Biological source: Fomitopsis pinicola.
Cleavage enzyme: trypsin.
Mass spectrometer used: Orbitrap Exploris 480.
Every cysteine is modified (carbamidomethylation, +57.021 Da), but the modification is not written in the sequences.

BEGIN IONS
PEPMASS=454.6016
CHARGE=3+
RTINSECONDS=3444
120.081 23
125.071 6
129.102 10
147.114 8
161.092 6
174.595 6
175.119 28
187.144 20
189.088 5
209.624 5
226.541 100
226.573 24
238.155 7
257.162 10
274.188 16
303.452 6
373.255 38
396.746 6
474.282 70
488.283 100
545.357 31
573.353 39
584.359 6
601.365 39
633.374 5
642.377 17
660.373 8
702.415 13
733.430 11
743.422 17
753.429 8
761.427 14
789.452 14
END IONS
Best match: RIFGVSTLDVVR
Assignment confidence: high
Chemical formula: C61H104N18O17
Mass error: +0.2 ppm
Bond coverage: 8 of 11
Protein match: malate dehydrogenase (FOMPIDRAFT_1152597, S8DUW8)
Residues: 163-174
Measured neutral mass: 1360.783 Da
Stretches of unproven order: R1-G4
Assigned peaks: y4 (488.28); b4 (474.28); y5 (601.37); b5 (573.35); y3 (373.26); a5 (545.36); y1 (175.12); imm F (120.08); b7-18 (743.42); b6-18 (642.38); y2 (274.19); b7 (761.43); y7 (789.45); y6 (702.42); y2-17 (257.16); b6 (660.37); int ST-28 (161.09); int ST (189.09)